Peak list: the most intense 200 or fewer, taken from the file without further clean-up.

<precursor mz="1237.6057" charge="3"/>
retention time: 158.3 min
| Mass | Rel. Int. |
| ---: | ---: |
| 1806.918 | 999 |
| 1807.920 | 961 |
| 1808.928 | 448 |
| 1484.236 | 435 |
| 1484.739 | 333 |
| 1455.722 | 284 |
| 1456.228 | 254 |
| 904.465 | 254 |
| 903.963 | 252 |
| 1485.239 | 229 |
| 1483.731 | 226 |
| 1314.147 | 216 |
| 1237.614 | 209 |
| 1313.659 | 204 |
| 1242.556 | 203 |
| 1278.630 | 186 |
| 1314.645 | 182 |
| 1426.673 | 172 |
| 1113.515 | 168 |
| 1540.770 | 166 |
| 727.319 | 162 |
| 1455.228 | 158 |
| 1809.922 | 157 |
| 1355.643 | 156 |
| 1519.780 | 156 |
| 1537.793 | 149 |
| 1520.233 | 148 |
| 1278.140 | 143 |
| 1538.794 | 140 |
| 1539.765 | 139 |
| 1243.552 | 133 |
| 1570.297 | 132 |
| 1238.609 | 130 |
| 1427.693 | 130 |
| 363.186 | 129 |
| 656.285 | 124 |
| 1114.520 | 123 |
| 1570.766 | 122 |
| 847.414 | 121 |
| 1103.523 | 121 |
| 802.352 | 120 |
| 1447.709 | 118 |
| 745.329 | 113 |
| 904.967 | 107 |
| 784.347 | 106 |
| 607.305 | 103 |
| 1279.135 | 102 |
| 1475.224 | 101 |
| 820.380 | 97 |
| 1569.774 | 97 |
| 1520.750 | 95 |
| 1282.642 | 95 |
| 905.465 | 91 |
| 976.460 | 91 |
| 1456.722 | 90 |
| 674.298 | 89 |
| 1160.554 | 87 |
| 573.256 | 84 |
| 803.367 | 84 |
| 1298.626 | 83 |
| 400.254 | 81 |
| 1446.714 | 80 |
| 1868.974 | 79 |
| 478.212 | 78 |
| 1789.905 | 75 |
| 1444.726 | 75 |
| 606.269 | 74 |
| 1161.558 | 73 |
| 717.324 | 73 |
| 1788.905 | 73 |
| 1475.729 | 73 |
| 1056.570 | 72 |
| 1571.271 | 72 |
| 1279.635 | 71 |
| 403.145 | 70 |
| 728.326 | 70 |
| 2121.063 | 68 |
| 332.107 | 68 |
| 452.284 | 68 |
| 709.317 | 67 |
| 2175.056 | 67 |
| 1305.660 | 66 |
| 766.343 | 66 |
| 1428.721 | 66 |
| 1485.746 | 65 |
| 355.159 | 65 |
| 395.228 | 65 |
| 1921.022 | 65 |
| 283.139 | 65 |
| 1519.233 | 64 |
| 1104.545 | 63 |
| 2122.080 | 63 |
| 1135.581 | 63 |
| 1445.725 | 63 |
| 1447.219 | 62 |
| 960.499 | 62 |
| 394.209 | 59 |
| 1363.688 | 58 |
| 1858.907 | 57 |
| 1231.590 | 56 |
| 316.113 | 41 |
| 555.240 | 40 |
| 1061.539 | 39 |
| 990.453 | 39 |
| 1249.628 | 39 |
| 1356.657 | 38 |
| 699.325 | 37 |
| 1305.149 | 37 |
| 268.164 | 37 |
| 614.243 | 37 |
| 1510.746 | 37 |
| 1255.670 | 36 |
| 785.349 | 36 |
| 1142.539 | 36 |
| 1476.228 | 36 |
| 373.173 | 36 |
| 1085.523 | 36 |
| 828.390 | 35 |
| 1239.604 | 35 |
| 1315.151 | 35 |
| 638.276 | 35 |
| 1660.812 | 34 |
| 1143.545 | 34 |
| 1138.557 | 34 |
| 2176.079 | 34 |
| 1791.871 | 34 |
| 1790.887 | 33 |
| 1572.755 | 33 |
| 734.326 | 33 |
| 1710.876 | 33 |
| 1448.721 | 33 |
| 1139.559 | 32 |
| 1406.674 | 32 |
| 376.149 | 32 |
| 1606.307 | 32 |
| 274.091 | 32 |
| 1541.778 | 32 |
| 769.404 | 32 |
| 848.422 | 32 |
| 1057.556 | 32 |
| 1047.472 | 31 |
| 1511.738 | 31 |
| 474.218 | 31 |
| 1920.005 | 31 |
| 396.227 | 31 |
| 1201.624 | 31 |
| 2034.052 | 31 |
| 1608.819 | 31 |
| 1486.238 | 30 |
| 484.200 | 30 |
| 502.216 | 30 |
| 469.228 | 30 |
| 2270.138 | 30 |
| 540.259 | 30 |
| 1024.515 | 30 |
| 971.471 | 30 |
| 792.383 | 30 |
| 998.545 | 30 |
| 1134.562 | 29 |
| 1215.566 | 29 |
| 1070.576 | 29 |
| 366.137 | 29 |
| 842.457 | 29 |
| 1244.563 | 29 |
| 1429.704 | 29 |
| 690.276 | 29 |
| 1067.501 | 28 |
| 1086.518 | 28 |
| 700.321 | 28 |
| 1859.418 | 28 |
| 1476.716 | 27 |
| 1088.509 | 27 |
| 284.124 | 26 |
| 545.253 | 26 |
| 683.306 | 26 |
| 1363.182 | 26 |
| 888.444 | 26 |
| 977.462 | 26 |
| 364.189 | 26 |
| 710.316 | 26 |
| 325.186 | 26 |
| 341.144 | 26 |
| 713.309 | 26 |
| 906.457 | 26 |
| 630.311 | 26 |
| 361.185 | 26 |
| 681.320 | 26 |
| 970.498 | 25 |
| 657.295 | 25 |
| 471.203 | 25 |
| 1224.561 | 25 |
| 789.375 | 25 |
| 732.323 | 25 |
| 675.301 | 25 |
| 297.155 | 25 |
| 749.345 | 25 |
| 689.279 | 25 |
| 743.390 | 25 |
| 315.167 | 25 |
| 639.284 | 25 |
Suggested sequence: GLSDEATAGPSVAGTEFSNIPGLLAIEHELQQDSEK, almost certain
Precursor error: -0.2 ppm
Bond coverage: 27 of 35
From protein: WD repeat-containing protein 44 (Wdr44, Q6NVE8)
Taxon: Mus musculus
Neutral mass: 3709.795 Da
Residues whose order the peaks leave open: G1-D4, T15-E16, P21-L23, S34-K36
Peak identities: internal IPG = 268.16 | internal SNI-18 = 297.16 | internal SNI = 315.17 | internal DEA = 316.11 | internal NIP = 325.19 | internal SDE = 332.11 | b4-18 = 355.16 | y3 = 363.19 | y3+i = 364.19 | b4 = 373.17 | internal SDEA = 403.15 | internal PGLLA = 452.28 | a5 = 474.22 | y4 = 478.21 | b5-18 = 484.20 | b5 = 502.22 | a6 = 545.25 | b6-18 = 555.24 | b6 = 573.26 | y5 = 606.27 | b7-18 = 656.29 | b7 = 674.30 | b7+i = 675.30 | b8-18 = 727.32 | b8-18+i = 728.33 | y6 = 734.33 | b8 = 745.33 | b9-18 = 784.35 | b9-18+i = 785.35 | b9 = 802.35 | y7 = 847.41 | y7+i = 848.42 | y16^2 = 903.96 | y16^2+i = 904.47 | y16^2+2i = 904.97 | y16^2+3i = 905.47 | y17^2 = 960.50 | y8 = 976.46 | y8+i = 977.46 | b12-18 = 1067.50 | b12 = 1085.52 | b12+i = 1086.52 | y9 = 1113.52 | y9+i = 1114.52 | y20^2 = 1134.56 | b13-18 = 1138.56 | b13-18+i = 1139.56 | y10-18 = 1224.56 | p-18^3 = 1231.59 | y10 = 1242.56 | y10+i = 1243.55 | y10+2i = 1244.56 | y22^2 = 1249.63 | y23^2 = 1278.14 | y24-17^2 = 1305.15 | y24-17^2+i = 1305.66 | y24^2 = 1313.66 | y11 = 1355.64 | y11+i = 1356.66 | y25^2 = 1363.18 | y25^2+i = 1363.69 | y26^2 = 1406.67 | y12 = 1426.67 | y27-17^2 = 1446.71 | y27-17^2+i = 1447.22 | y27-17^2+2i = 1447.71 | y27^2 = 1455.23 | y27^2+i = 1455.72 | y27^2+2i = 1456.23 | y27^2+3i = 1456.72 | y28-17^2 = 1475.22 | y28-17^2+i = 1475.73 | y28-17^2+2i = 1476.23 | y28^2 = 1483.73 | y28^2+i = 1484.24 | y28^2+2i = 1484.74 | y28^2+3i = 1485.24 | y29-17^2 = 1510.75 | y29^2 = 1519.23 | y13 = 1539.77 | y13+i = 1540.77 | y13+2i = 1541.78 | y30^2 = 1569.77 | y32-18^2 = 1660.81 | y16-18 = 1788.91 | y16-18+i = 1789.91 | y16 = 1806.92 | y16+i = 1807.92 | y16+2i = 1808.93 | y16+3i = 1809.92 | y17 = 1920.01 | y17+i = 1921.02 | y18 = 2034.05 | y19 = 2121.06 | y19+i = 2122.08

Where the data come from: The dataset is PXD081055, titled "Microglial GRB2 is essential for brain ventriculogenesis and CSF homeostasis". Species sampled: Mus musculus. Sample conditions: material: whole brain; genotype: microglia-specific Grb2 knockout (Cx3cr1-Cre Grb2 fl/fl); health: hydrocephalus. Proteins were cut into peptides with trypsin. Acquired on Q Exactive Plus with HCD.